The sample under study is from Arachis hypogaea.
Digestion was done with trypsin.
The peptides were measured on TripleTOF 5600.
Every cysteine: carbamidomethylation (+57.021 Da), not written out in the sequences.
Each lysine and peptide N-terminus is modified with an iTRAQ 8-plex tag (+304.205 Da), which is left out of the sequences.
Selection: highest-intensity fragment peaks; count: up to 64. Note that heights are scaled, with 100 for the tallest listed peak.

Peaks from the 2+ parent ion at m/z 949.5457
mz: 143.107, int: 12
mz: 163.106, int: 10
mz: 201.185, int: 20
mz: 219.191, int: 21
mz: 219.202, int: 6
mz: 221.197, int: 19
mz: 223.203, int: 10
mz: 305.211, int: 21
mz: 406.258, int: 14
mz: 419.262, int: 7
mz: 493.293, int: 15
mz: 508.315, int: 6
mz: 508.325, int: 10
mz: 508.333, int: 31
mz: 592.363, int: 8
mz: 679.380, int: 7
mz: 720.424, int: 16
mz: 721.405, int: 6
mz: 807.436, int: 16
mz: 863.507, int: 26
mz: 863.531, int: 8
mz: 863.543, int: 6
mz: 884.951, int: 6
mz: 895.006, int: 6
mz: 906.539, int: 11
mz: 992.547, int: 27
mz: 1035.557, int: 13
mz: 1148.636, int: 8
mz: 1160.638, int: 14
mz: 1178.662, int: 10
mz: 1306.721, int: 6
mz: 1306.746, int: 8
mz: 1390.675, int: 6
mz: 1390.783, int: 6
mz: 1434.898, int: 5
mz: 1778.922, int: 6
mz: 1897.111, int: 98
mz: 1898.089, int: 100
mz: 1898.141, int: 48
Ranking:
1. TSVSAIEVSPDGK | 0.99
Molecular formula: C68[13C]14H140N20[15N]2O28; Precursor mass error: +7.9 ppm; Intensity explained: 34%; Bonds covered: 10 of 12; Measured neutral mass: 1897.077 Da
Fragment ions:
mz: 143.107, int: 12 [unknown]
mz: 163.106, int: 10 [unknown]
mz: 201.185, int: 20 [unknown]
mz: 219.191, int: 21 [unknown]
mz: 219.202, int: 6 [unknown]
mz: 221.197, int: 19 [unknown]
mz: 223.203, int: 10 [unknown]
mz: 305.211, int: 21 [tag ion]
mz: 406.258, int: 14 [b1]
mz: 419.262, int: 7 [unknown]
mz: 493.293, int: 15 [b2]
mz: 508.315, int: 6 [unknown]
mz: 508.325, int: 10 [unknown]
mz: 508.333, int: 31 [y2]
mz: 592.363, int: 8 [b3]
mz: 679.380, int: 7 [b4]
mz: 720.424, int: 16 [y4]
mz: 721.405, int: 6 [unknown]
mz: 807.436, int: 16 [y5]
mz: 863.507, int: 26 [b6]
mz: 863.531, int: 8 [unknown]
mz: 863.543, int: 6 [unknown]
mz: 884.951, int: 6 [unknown]
mz: 895.006, int: 6 [unknown]
mz: 906.539, int: 11 [unknown]
mz: 992.547, int: 27 [b7]
mz: 1035.557, int: 13 [y7]
mz: 1148.636, int: 8 [y8]
mz: 1160.638, int: 14 [b9-H2O]
mz: 1178.662, int: 10 [b9]
mz: 1306.721, int: 6 [y10]
mz: 1306.746, int: 8 [unknown]
mz: 1390.675, int: 6 [unknown]
mz: 1390.783, int: 6 [unknown]
mz: 1434.898, int: 5 [unknown]
mz: 1778.922, int: 6 [unknown]
mz: 1897.111, int: 98 [unknown]
mz: 1898.089, int: 100 [unknown]
mz: 1898.141, int: 48 [unknown]